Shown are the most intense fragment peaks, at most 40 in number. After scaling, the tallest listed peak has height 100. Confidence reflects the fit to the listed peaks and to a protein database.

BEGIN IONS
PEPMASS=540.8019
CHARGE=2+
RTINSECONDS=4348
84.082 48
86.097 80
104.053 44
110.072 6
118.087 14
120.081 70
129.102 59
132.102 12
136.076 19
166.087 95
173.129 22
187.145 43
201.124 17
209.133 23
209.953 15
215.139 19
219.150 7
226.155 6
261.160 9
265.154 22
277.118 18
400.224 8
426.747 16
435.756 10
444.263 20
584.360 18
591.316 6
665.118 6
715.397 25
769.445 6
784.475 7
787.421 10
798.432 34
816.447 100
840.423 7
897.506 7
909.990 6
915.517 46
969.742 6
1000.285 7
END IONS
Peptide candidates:
1. KPKMVMTVF [99%]
Mods: none | Elemental formula: C50H85N11O11S2 | Error: +1.9 ppm | Share of listed intensity explained: 56% | Cleavages seen: 5 of 8 | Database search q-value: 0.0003 | Measured neutral mass: 1079.589 Da | Stretches of unproven order: K1-P2, K3-V5
Peak assignments: {"166.087": "y1 +F", "265.154": "y2 +V", "226.155": "b2 +KP", "584.360": "b5 +KMV", "715.397": "b6 +M", "816.447": "b7 +T", "915.517": "b8 +V", "798.432": "b7-H2O", "897.506": "b8-H2O", "173.129": "int(TV-CO)", "201.124": "int(TV)", "84.082": "imm(K-NH3)", "104.053": "imm(M)", "120.081": "imm(F)"}

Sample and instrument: In terms of species, the sample is from Homo sapiens. Sample details: material: lung tumor tissue; clinical group: non-small cell lung carcinoma; extract: MHC class I immunoprecipitation (W6/32), eluted peptides. Protease: none. The measurements were made on orbitrap.